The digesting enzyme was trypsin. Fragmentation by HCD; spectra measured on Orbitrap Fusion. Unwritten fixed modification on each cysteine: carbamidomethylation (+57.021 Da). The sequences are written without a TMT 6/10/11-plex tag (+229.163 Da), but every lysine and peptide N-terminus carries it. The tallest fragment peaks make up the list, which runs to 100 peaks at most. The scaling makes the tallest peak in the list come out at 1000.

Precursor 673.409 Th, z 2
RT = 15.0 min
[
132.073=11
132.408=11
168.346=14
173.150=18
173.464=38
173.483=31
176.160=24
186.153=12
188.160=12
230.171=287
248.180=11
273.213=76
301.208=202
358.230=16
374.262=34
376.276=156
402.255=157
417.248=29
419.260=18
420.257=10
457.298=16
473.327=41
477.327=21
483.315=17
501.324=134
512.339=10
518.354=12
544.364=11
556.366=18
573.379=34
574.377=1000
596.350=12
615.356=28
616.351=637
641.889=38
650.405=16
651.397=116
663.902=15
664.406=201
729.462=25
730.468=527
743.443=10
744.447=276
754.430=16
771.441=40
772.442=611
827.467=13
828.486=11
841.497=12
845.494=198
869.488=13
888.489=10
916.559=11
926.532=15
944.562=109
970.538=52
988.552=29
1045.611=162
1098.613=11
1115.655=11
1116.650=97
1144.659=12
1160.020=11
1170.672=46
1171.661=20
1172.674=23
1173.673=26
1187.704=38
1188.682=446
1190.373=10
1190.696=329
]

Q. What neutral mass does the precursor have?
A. 1344.803 Da. Working: subtract the proton mass 1.00728 from the m/z, then multiply by 2.

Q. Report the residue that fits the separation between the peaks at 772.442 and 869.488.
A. The gap equals 97.046 and corresponds to proline (P), which has a residue mass of 97.053.

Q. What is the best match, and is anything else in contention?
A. ATVN(+0.98)GVPTK
Confidence in the match: 0.99

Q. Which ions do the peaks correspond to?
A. tag ion = 230.171, a1 = 273.213, b1 = 301.208, a2 = 374.262, y1 = 376.276, b2 = 402.255, a3 = 473.327, y2 = 477.327, b3-H2O = 483.315, b3 = 501.324, y3-H2O = 556.366, y3 = 574.377, b4 = 616.351, parent-H2O++ = 664.406, y5 = 730.468, a6 = 744.447, b6-H2O = 754.430, b6 = 772.442, a7 = 841.497, y6 = 845.494, b7 = 869.488, y7 = 944.562, b8 = 970.538, y8 = 1045.611

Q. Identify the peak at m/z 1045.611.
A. m/z 1045.611 is y8: the last 8 residues (TVNGVPTK), charge 1+.